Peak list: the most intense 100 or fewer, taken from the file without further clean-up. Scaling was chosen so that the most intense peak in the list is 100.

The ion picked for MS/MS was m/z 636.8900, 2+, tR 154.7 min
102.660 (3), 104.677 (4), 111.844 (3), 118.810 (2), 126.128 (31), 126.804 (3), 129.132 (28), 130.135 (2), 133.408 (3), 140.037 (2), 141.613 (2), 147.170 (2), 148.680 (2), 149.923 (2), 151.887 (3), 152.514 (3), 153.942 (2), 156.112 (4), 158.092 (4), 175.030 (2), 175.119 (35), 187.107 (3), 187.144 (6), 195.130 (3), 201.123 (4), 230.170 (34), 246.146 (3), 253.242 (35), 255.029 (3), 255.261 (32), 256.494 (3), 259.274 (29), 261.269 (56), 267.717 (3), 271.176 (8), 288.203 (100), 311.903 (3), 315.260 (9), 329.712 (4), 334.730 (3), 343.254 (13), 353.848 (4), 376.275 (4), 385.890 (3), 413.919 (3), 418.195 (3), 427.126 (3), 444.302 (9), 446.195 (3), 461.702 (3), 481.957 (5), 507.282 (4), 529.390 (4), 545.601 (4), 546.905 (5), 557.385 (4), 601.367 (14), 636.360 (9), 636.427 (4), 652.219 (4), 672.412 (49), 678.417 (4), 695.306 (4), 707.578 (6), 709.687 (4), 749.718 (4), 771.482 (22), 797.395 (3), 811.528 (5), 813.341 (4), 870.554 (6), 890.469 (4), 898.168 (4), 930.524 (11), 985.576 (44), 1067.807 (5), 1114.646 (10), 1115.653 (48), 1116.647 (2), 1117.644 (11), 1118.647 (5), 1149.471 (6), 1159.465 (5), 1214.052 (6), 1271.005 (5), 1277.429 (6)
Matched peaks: 175.119 [y1], 288.203 [y2], 601.367 [y5], 930.524 [y8], 343.254 [b1], 444.302 [b2], 557.385 [b3], 672.412 [b4], 771.482 [b5], 870.554 [b6], 985.576 [b7], 158.092 [y1-NH3], 271.176 [y2-NH3], 315.260 [a1], 529.390 [a3], 230.170 [whole tag], 126.128 [reporter], 129.132 [reporter], 130.135 [reporter]
Ranking:
1. (tmt)-LTIDVVDIR [secure]
Formula: C54[13C]4H102N13[15N]O17
Precursor mass error: +0.2 ppm
Bonds covered: 8 of 8
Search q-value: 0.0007
Source protein: Hemicentin (MGAL_10B080493, A0A8B6D6P0)
Protein positions: 794-802

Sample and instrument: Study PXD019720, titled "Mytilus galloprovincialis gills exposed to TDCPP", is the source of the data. organism=Mytilus galloprovincialis. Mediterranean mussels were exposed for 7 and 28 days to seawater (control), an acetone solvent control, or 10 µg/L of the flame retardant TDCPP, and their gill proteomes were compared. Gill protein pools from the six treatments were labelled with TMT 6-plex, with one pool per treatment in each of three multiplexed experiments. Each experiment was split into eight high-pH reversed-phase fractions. Conditions of this sample: run type: fraction series; material: gills; mixed conditions: control, solvent control (acetone) and TDCPP 10 µg/L at 7 and 28 days; extract: high pH reversed-phase peptide fraction; fraction: fraction 4. The protein sample was treated with trypsin for digestion. Note that the instrument was LTQ Orbitrap Elite.